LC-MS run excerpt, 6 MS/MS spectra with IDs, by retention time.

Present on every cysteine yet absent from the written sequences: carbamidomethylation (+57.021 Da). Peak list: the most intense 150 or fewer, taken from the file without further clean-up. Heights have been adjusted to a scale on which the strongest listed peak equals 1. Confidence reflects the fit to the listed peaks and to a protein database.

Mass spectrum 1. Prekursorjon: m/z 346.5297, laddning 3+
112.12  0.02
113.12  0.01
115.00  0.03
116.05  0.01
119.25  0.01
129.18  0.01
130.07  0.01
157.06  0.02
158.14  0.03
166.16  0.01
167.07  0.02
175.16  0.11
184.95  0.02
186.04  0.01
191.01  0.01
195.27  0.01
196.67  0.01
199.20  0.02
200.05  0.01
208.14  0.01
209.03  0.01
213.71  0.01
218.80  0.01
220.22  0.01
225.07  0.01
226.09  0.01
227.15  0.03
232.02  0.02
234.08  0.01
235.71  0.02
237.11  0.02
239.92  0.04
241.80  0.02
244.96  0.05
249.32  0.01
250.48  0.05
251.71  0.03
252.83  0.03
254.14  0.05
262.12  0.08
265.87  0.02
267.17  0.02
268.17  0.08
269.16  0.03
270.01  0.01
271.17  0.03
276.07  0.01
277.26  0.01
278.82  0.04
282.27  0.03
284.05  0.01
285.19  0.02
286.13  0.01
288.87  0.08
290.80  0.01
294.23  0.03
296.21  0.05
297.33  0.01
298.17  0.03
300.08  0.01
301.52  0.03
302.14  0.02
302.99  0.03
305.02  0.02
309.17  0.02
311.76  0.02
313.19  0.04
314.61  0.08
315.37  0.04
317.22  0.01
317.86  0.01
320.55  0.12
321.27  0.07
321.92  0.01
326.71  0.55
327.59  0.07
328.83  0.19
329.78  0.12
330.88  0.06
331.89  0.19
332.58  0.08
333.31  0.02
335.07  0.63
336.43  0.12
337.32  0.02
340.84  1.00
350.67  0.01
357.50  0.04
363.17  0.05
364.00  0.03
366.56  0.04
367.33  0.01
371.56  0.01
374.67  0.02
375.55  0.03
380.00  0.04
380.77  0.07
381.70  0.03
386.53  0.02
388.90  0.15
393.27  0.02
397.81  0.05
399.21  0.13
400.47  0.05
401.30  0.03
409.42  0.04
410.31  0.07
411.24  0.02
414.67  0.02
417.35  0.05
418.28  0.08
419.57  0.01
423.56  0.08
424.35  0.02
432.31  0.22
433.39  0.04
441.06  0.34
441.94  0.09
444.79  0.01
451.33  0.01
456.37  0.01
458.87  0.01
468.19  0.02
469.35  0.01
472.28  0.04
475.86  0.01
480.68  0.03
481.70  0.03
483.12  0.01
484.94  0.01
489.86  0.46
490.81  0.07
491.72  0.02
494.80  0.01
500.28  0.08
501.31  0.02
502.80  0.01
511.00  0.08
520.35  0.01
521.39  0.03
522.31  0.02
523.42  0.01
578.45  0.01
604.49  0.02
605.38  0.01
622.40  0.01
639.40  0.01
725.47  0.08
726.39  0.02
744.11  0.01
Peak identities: y1 +R = 175.16, y2 +S = 262.12, y3 +H = 399.21, y4 +T = 500.28, y6 +PQ = 725.47, y7²⁺ +R = 441.06, b2 +RR = 313.19, b3 +P = 410.31, b5²⁺ +QT = 320.55, b6²⁺ +H = 388.90, b2-NH3 = 296.21, b3-NH3 = 393.27, b7²⁺ or y7-H2O²⁺ = 432.31, prec-H2O³⁺ = 340.84, b3+i = 411.24, y4+i = 501.31, y6+i = 726.39
Proposed sequence: RRPQTHSR (confidence 0.99)
Intensity explained: 31%; Source protein: Putative mutator protein MutT4 (mutT4, P9WIX7); Species: Mycobacterium tuberculosis; Order taken from the database: none

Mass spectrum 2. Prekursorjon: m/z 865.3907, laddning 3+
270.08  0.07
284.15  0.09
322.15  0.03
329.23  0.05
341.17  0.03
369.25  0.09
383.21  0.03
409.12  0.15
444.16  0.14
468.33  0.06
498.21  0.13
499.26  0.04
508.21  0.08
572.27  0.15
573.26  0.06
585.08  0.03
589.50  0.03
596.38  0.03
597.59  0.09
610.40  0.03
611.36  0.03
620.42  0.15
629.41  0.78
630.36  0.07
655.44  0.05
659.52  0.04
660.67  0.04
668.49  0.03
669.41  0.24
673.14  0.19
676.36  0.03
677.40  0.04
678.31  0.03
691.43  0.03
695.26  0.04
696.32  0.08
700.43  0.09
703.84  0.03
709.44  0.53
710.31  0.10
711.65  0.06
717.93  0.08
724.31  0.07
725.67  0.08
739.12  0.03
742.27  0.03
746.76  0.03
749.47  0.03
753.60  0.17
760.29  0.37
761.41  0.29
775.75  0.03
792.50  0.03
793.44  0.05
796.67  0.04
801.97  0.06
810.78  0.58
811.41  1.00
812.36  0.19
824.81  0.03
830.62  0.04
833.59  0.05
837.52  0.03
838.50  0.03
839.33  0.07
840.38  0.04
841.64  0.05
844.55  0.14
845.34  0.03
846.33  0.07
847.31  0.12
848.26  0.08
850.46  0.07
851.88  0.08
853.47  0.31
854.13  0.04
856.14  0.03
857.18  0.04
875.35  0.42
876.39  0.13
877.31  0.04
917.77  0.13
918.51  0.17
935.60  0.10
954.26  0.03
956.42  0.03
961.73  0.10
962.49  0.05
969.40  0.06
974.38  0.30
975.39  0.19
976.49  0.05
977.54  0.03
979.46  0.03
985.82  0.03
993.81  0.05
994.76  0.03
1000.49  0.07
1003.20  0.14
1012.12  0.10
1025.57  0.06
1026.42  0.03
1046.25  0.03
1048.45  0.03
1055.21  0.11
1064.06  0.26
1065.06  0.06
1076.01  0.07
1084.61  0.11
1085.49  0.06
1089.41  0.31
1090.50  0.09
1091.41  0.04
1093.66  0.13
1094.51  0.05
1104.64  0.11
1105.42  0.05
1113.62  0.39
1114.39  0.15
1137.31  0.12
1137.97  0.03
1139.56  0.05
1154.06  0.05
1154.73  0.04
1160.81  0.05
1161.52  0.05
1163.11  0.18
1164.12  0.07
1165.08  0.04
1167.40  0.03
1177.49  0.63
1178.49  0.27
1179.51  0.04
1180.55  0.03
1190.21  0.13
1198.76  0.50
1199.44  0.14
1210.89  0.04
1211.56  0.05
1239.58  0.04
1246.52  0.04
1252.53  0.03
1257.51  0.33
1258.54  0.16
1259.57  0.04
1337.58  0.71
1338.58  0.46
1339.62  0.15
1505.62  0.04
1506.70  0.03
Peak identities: y2 +M[Oxidation]R = 322.15, y3 +S = 409.12, y4 +Y = 572.27, y5 +T = 673.14, y6 +S = 760.29, y7 +D = 875.35, y8 +V = 974.38, y9 +D = 1089.41, y11 +PA = 1257.51, y11²⁺ = 629.41, y12²⁺ +C = 709.44, y16²⁺ = 935.60, y18²⁺ +QE = 1064.06, y19²⁺ +V = 1113.62, y20²⁺ +V = 1163.11, y21²⁺ +A = 1198.76, b3 +VVA = 270.08, b4 +V = 369.25, b5 +V = 468.33, b6 +Q = 596.38, b10 = 1048.45, b11 +E = 1177.49, b12 +C = 1337.58, b12²⁺ = 669.41, b14 +PA = 1505.62, b14²⁺ = 753.60, b15²⁺ +D = 810.78, b17²⁺ +VD = 917.77, b18²⁺ +S = 961.73, b19²⁺ +T = 1012.12, b20²⁺ +Y = 1093.66, b21²⁺ +S = 1137.31, y6-H2O = 742.27, y8-H2O = 956.42, y11-H2O²⁺ = 620.42, y12-H2O²⁺ = 700.43, y19-H2O²⁺ = 1104.64, b20-H2O²⁺ = 1084.61, b16-NH3²⁺ or b16-H2O²⁺ = 851.88, y4+i = 573.26, y7+i = 876.39, y8+i = 975.39, y9+i = 1090.50, b11+i = 1178.49, y11+i = 1258.54, b12+i = 1338.58, b14+i = 1506.70
Proposed sequence: VVAVVQEDHAECPADVDSTYSM[Oxidation]R (confidence 0.99)
Intensity explained: 58%; Source protein: Lipoprotein LppU (lppU, A0A2I7WAM2); Species: Mycobacterium tuberculosis; Order taken from the database: D8-A10, P13-A14, M22-R23

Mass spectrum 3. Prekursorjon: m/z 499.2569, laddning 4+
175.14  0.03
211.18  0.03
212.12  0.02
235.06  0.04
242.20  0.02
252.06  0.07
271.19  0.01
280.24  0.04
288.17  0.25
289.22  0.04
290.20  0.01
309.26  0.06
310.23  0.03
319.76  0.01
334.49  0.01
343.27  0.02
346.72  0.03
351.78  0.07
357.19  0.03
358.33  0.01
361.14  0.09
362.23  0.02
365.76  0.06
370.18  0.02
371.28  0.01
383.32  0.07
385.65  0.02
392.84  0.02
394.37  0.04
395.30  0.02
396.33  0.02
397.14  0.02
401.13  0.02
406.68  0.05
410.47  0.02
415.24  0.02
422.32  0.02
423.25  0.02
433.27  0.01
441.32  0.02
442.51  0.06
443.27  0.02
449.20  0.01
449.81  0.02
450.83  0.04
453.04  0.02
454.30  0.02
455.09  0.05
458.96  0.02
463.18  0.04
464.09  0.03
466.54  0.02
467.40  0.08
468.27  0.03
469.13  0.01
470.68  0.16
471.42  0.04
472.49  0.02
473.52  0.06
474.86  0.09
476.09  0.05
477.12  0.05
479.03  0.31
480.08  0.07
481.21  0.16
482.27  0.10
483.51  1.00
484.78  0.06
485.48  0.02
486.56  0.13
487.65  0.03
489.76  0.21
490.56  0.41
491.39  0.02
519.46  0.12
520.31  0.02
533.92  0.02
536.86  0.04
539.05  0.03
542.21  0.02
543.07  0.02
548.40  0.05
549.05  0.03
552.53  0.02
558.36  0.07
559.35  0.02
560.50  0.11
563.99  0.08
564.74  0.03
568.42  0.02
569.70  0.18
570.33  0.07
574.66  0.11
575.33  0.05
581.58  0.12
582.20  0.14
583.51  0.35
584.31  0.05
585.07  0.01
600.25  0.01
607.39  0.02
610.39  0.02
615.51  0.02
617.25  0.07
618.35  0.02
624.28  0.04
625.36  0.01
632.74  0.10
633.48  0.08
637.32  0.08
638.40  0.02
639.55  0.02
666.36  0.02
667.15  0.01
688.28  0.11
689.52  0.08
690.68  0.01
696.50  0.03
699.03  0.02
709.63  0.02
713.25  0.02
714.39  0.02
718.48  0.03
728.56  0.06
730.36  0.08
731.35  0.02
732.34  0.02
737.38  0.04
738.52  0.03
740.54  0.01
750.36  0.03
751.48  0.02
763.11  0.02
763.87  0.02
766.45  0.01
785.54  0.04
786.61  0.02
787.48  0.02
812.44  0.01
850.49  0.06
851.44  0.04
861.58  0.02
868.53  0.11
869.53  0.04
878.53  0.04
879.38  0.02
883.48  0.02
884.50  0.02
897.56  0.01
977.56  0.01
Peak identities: y1 +R = 175.14, y2 +L = 288.17, y8²⁺ = 519.46, y9²⁺ +Q = 583.51, y10²⁺ +V = 632.74, b2 +NH = 252.06, b5 +AM[Oxidation]M[Oxidation] = 617.25, b6 +L = 730.36, b8²⁺ +VQ = 479.03, b14³⁺ = 569.70, b5+i = 618.35, b6+i = 731.35
Proposed sequence: NHAM[Oxidation]M[Oxidation]LVQHLLDRDLR (confidence 0.99)
Intensity explained: 19%; Source protein: Bacterioferritin BfrB (bfrB, P9WNE5); Species: Mycobacterium tuberculosis; Order taken from the database: N1-H2, A3-M5, H9-D14

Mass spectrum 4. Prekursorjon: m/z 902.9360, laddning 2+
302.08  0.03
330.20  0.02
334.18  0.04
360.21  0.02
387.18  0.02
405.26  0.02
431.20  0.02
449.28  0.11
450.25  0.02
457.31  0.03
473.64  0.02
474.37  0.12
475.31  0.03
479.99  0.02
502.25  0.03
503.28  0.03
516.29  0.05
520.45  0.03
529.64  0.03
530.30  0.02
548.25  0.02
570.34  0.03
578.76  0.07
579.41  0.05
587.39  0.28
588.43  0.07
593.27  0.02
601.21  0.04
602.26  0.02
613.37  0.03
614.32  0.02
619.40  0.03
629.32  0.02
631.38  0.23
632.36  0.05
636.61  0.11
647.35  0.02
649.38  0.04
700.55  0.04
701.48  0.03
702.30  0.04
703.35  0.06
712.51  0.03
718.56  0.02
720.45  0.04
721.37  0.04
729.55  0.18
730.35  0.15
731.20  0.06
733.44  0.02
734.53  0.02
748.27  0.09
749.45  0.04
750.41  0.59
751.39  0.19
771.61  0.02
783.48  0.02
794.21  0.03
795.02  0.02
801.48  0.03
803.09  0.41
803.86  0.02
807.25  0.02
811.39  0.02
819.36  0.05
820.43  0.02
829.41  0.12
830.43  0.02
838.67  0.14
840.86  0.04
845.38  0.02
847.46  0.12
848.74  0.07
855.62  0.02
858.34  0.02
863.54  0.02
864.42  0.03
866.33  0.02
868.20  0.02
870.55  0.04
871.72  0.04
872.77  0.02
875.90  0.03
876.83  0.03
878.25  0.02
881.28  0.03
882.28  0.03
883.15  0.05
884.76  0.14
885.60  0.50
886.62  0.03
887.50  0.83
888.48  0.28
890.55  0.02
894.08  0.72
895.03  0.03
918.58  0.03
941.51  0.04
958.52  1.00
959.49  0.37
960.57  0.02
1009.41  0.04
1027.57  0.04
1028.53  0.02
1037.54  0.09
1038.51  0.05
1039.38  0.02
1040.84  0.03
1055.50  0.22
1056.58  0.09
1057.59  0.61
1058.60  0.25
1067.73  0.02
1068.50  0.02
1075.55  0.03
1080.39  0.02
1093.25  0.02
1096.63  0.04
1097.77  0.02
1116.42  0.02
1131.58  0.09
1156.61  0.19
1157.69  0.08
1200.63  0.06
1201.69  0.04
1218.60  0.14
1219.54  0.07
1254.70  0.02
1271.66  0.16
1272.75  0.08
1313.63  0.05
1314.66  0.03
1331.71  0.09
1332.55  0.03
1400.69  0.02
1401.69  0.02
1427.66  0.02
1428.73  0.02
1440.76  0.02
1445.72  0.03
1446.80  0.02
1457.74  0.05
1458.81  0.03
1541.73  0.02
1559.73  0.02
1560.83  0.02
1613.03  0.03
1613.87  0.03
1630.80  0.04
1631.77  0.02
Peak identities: y3 +NAR = 360.21, y4 +N = 474.37, y5 +L = 587.39, y6 +Y = 750.41, y7 +H = 887.50, y8 +A = 958.52, y9 +V = 1057.59, y10 +V = 1156.61, y11 +D = 1271.66, y11²⁺ = 636.61, y12 +E = 1400.69, y13 +G = 1457.74, y13²⁺ = 729.55, y14²⁺ +F = 803.09, y15²⁺ +A = 838.67, b4 = 405.26, b6 +ED = 649.38, b7 +V = 748.27, b8 +V = 847.46, b9 +A = 918.58, b10 +H = 1055.50, b11 +Y = 1218.60, b12 +L = 1331.71, b13 +N = 1445.72, b14 +N = 1559.73, b15 +A = 1630.80, y4-NH3 = 457.31, y5-NH3 = 570.34, y6-NH3 = 733.44, y7-NH3 = 870.55, y8-NH3 = 941.51, b4-H2O = 387.18, b5-H2O = 516.29, b6-H2O = 631.38, b8-H2O = 829.41, b10-H2O = 1037.54, b11-H2O = 1200.63, b12-H2O = 1313.63, b13-NH3 = 1428.73, prec-H2O²⁺ = 894.08, y4+i = 475.31, y5+i = 588.43, b6-H2O+i = 632.36, b7+i = 749.45, y6+i = 751.39, b8-H2O+i = 830.43, y7+i = 888.48, y8+i = 959.49, b10-H2O+i = 1038.51, b10+i = 1056.58, y9+i = 1058.60, y10+i = 1157.69, b11-H2O+i = 1201.69, b11+i = 1219.54, y11+i = 1272.75, b12-H2O+i = 1314.66, b12+i = 1332.55, y12+i = 1401.69, b13+i = 1446.80, y13+i = 1458.81, b14+i = 1560.83, b15+i = 1631.77
Proposed sequence: EAFGEDVVAHYLNNAR (confidence 0.99)
Intensity explained: 73%; Source protein: Glutamine synthetase (glnA4, A0A045IFV7); Species: Mycobacterium tuberculosis; Order taken from the database: none

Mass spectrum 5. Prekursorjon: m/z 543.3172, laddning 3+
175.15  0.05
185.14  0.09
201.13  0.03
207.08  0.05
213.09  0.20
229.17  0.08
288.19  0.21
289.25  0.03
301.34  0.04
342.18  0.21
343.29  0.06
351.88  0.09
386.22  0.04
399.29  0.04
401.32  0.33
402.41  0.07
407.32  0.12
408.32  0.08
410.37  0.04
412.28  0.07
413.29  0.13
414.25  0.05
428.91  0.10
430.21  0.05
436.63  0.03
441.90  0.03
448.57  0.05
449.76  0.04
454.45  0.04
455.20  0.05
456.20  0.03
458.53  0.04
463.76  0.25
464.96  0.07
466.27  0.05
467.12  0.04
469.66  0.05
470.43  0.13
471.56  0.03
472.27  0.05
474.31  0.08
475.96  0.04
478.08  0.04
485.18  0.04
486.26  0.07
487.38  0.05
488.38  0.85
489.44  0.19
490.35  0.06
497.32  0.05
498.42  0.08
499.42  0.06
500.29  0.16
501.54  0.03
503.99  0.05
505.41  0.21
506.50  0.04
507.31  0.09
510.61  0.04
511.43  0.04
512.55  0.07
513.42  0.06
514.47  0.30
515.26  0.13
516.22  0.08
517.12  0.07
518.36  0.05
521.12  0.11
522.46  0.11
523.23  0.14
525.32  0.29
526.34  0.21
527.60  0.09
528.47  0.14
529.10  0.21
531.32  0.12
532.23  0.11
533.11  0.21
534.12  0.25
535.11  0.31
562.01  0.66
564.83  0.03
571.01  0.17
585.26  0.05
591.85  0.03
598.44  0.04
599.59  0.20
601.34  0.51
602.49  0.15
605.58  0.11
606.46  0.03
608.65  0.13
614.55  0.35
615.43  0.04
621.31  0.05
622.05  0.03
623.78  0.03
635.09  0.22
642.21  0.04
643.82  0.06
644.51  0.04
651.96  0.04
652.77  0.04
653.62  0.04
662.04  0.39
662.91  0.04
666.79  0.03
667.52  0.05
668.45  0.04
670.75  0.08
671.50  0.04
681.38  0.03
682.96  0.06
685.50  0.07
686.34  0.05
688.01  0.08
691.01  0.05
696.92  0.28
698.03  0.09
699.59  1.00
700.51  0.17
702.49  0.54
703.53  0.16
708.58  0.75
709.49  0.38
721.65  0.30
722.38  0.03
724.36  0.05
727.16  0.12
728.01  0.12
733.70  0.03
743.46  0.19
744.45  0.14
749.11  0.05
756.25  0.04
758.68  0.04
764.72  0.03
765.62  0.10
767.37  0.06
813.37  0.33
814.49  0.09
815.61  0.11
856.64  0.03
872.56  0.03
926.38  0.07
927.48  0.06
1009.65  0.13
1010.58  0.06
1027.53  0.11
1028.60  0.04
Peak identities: y1 +R = 175.15, y2 +L = 288.19, y3 +L = 401.32, y4 +S = 488.38, y5 +L = 601.34, y6 +T = 702.49, y6²⁺ = 351.88, y7 +L = 815.61, y13²⁺ = 608.65, y15²⁺ +EA = 708.58, b2 +VL = 213.09, b3 +E = 342.18, b4 +A = 413.29, b10 = 813.37, b10²⁺ = 407.32, b12 +LT = 1027.53, b12²⁺ = 514.47, b14²⁺ +LS = 614.55, b6-H2O = 523.23, b12-H2O²⁺ = 505.41, b13-H2O²⁺ = 562.01, b15-H2O²⁺ = 662.04, a2 = 185.14, b13²⁺ or y12-H2O²⁺ = 571.01, y3+i = 402.41, b4+i = 414.25, y4+i = 489.44, y5+i = 602.49, y6+i = 703.53, b10+i = 814.49, b12+i = 1028.60
Proposed sequence: VLEAGAGSGALTLSLLR (confidence 0.99)
Intensity explained: 42%; Source protein: tRNA (adenine(58)-N(1))-methyltransferase TrmI (trmI, P9WFZ1); Species: Mycobacterium tuberculosis; Order taken from the database: V1-L2, G5-A10

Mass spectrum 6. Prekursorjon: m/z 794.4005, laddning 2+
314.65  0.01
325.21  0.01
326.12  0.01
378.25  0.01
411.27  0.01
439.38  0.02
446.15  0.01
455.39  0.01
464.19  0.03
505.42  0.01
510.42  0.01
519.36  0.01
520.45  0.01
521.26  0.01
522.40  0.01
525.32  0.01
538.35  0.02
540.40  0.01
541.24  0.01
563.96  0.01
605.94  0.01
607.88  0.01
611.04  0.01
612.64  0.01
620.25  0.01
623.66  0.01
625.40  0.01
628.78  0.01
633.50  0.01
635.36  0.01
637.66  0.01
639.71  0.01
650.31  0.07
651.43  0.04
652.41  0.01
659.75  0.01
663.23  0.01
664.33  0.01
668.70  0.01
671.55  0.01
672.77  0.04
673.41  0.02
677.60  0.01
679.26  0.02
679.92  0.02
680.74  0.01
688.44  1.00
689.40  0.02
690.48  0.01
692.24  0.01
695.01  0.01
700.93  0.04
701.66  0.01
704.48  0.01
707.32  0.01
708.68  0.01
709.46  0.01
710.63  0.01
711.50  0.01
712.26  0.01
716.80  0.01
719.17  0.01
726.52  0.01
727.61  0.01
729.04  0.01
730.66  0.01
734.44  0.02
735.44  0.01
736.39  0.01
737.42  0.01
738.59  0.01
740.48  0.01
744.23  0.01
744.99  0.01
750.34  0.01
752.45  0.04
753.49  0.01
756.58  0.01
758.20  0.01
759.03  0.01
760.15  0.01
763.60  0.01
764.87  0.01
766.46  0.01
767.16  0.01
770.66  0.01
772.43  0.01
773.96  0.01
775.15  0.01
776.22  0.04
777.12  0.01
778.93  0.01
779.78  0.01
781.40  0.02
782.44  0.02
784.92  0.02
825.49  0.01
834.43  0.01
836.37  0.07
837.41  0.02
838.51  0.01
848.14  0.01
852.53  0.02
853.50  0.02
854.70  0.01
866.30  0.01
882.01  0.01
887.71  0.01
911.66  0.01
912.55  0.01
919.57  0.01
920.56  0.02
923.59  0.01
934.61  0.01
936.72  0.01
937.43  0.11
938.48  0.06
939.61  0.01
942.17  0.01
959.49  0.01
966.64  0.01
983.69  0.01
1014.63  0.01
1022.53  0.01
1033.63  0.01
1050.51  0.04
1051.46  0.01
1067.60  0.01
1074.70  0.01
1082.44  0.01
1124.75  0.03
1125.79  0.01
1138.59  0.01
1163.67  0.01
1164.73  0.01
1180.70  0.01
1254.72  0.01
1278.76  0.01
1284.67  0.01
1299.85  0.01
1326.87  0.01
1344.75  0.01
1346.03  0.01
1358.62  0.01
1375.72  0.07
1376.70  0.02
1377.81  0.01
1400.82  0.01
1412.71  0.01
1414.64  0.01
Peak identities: y3 +CER = 464.19, y4 +W = 650.31, y5 +W = 836.37, y6 +T = 937.43, y7 +I = 1050.51, y10 +PDL = 1375.72, y10²⁺ = 688.44, b5 = 538.35, b6 +I = 651.43, b7 +T = 752.45, b9 +WW = 1124.75, y10-H2O²⁺ = 679.26, b8-H2O = 920.56, b6+i = 652.41, b7+i = 753.49, y5+i = 837.41, y7+i = 1051.46, b9+i = 1125.79, y10+i = 1376.70
Proposed sequence: VIPDLITWWCER (confidence 0.99)
Intensity explained: 61%; Source protein: 8-oxo-(d)GTP phosphatase (mutT1, P9WIY3); Species: Mycobacterium tuberculosis; Order taken from the database: V1-I2, P3-L5, C10-R12

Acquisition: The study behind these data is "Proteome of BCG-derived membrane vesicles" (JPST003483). Biological source: Mycobacterium tuberculosis variant bovis BCG. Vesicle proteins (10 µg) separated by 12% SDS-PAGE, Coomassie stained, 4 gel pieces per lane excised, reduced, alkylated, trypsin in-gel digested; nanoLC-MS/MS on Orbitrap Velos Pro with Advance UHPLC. Sample conditions: strain: BCG; material: membrane vesicles; extract: SDS-PAGE in-gel tryptic digest. The protease used was trypsin. Recorded on LTQ Orbitrap Velos Pro. MS2 resolution: low (0.5 m/z tolerance).